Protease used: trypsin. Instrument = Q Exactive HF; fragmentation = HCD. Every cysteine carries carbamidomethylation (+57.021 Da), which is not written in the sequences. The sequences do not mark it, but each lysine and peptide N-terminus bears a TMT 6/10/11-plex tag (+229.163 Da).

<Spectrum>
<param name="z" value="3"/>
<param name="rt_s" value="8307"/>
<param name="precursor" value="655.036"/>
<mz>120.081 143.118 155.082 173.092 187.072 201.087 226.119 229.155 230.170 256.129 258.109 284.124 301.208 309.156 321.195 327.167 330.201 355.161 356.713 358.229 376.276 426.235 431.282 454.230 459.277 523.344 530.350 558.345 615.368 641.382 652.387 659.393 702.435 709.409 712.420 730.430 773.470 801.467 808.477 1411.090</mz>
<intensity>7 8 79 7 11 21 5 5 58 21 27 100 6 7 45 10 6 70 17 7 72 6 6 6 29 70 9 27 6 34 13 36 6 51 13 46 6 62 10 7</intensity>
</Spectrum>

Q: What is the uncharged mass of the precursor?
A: In daltons, 1962.086, from (m/z − 1.00728) × 3.

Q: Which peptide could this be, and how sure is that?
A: AGTVTAAPGEAVGEFK
Match confidence: very strong, 99%

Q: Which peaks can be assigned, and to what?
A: internal-PGE 284.124, internal-PG 155.082, y1 376.276, internal-APGE 355.161, y2 523.344, b7 801.467, tag ion 230.170, y4 709.409, b6 730.430, b5 659.393, b5-H2O 641.382, b3 459.277, b4 558.345, internal-GEA 258.109, internal-EA 201.087, y3 652.387, b6-H2O 712.420, internal-GE 187.072, y5 808.477, a4 530.350, Imm-F 120.081, internal-TA 173.092, b2 358.229, b1 301.208, a3 431.282, a7 773.470, internal-PGEAV 454.230, a6 702.435, internal-APG 226.119

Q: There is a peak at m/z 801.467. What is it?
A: m/z 801.467 is assigned as b7, that is, the first 7 residues (AGTVTAA), charge 1+.